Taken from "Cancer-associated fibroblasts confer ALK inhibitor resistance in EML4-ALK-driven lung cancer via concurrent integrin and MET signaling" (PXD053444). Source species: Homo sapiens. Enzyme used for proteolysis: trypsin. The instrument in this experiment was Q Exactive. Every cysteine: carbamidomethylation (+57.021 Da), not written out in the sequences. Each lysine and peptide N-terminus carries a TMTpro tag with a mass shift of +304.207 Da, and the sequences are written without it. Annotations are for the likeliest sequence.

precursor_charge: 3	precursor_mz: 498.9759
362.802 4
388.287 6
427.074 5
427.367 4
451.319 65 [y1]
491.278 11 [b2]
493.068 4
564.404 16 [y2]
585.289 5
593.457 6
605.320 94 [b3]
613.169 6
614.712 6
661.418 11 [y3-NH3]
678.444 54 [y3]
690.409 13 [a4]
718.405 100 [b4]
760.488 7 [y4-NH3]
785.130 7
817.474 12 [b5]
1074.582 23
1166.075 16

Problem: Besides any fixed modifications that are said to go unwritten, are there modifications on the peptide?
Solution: No, none to report.

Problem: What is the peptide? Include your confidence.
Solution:
1. ADNLVNLK | 99%

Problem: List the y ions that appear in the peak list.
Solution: y1, y2 and y3.

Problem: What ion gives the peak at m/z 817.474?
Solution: The signal at m/z 817.474 corresponds to b5, namely the first 5 residues (ADNLV), charge 1+.

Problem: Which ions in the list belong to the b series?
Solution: b2, b3, b4 and b5.